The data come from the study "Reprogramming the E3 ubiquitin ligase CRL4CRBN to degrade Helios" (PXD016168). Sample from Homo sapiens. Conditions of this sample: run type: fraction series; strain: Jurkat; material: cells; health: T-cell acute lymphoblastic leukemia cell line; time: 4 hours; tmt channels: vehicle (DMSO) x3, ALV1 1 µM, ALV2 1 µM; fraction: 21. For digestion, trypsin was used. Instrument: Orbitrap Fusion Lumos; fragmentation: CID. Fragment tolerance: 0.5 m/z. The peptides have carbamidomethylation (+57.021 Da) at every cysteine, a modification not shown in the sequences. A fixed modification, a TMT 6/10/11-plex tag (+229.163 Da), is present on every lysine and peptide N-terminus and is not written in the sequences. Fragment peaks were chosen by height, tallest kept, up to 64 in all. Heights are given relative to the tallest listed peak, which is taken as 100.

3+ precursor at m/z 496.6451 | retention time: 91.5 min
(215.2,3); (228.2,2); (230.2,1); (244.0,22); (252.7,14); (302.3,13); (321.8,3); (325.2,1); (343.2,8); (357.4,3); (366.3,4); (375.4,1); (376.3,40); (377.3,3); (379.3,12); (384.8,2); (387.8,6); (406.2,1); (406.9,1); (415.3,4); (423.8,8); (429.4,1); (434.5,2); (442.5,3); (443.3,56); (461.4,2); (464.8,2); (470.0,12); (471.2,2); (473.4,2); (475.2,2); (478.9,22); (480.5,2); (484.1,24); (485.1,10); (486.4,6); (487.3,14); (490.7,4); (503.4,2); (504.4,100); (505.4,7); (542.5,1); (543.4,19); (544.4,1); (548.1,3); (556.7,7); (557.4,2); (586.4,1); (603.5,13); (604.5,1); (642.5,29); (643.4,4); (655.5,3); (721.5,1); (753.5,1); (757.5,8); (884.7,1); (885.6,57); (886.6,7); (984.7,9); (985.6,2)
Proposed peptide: SLIVDQVQK
How sure: 0.99
Formula: C61[13C]8H120N14[15N]2O19
Theoretical neutral mass: 1486.9125 Da
Protein: RecQ-like DNA helicase BLM (BLM, P54132)
Precursor neutral mass: 1486.913 Da
Fragment assignments: [(376.3, "y1+ +K"), (504.4, "y2+ +Q"), (252.7, "y2++"), (603.5, "y3+ +V"), (302.3, "y3++"), (366.3, "y4++ +Q"), (423.8, "y5++ +D"), (543.4, "b3+ +SLI"), (642.5, "b4+ +V"), (321.8, "b4++"), (757.5, "b5+ +D"), (379.3, "b5++"), (885.6, "b6+ +Q"), (443.3, "b6++"), (984.7, "b7+ +V"), (486.4, "y2-H2O+"), (487.3, "y2-NH3+"), (484.1, "b7-H2O++"), (548.1, "b8-H2O++"), (377.3, "y1+ isotope"), (505.4, "y2+ isotope"), (544.4, "b3+ isotope"), (604.5, "y3+ isotope"), (643.4, "b4+ isotope"), (886.6, "b6+ isotope"), (985.6, "b7+ isotope")]